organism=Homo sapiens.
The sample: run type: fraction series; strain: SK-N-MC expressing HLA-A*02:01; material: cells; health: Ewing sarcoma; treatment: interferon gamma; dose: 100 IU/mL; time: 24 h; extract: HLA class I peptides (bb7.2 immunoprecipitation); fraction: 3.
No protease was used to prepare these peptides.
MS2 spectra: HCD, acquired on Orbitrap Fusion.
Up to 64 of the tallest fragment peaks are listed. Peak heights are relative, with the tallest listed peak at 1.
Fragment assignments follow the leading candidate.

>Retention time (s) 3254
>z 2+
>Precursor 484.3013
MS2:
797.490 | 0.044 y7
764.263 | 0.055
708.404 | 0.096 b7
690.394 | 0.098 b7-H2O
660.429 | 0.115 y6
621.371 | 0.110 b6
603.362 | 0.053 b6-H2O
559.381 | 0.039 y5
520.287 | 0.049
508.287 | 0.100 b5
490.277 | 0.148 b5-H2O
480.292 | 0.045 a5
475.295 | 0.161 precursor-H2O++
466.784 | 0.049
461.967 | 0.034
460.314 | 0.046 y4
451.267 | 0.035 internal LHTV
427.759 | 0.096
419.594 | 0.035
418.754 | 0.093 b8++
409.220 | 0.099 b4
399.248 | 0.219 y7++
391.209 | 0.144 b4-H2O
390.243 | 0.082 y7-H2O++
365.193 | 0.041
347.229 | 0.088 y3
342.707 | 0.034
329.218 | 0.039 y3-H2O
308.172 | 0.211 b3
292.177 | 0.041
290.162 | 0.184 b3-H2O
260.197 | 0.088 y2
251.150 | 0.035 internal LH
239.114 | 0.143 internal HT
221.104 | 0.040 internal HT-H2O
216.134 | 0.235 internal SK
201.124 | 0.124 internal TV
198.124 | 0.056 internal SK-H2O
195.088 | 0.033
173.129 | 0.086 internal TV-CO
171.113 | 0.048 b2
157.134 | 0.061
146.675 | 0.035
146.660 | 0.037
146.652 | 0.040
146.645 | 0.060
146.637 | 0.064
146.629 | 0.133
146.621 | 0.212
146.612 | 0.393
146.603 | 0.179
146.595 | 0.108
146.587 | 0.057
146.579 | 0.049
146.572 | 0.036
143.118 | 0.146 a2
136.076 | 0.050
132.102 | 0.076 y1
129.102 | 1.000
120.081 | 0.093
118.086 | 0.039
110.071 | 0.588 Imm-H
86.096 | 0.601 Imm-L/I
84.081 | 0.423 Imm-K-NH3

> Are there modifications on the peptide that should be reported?
None.

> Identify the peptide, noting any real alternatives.
GLHTVLSKL (secure)

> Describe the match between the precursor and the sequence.
The calculated m/z comes out at 484.3004, for an error of +1.9 ppm.

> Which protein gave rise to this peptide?
Mid1-interacting protein 1 (MID1IP1, Q9NPA3), residues 153 to 161.

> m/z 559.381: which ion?
m/z 559.381 is due to y5, that is, the last 5 residues (VLSKL), charge 1+.